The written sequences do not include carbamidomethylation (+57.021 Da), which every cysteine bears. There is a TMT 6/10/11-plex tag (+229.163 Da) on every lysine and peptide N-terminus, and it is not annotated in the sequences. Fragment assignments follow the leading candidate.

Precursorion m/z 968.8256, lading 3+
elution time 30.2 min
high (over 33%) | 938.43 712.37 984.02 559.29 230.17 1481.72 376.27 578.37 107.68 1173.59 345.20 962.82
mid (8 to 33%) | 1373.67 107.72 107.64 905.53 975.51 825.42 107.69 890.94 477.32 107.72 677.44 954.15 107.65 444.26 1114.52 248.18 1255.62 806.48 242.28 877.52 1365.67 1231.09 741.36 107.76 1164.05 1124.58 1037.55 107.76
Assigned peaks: y1 376.27; y2 477.32; y3 578.37; y4 677.44; y5 806.48; y6 877.52; y7 1037.55; y8 1124.58; y9 1255.62; y11 1481.72; y11++ 741.36; y13++ 984.02; y16++ 1173.59; y17++ 1231.09; b1 345.20; b2 444.26; b3 559.29; b6 938.43; b8++ 712.37; b10++ 825.42; b11++ 890.94; b15++ 1114.52; b16++ 1164.05; y13-NH3++ 975.51; prec-H2O+++ 962.82; tag ion 230.17
Plausible peptides: {"DVDTYDQKPEMSCAEVTTK": "secure, 99%"}
Mods: only the fixed ones; Molecular formula: C115[13C]12H205N26[15N]3O43S2; Calculated monoisotopic mass: 2903.4501 Da; Matched intensity: 75%; Protein's organism: Oceanidesulfovibrio marinus; Residues whose order the peaks leave open: T4-D6, Q7-K8, P9-E10

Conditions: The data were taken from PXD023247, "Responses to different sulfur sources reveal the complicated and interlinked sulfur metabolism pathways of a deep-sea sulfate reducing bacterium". The sample was sourced from Oceanidesulfovibrio marinus. Digestion enzyme: trypsin. Fragment spectra were generated by HCD and measured on Q Exactive Plus.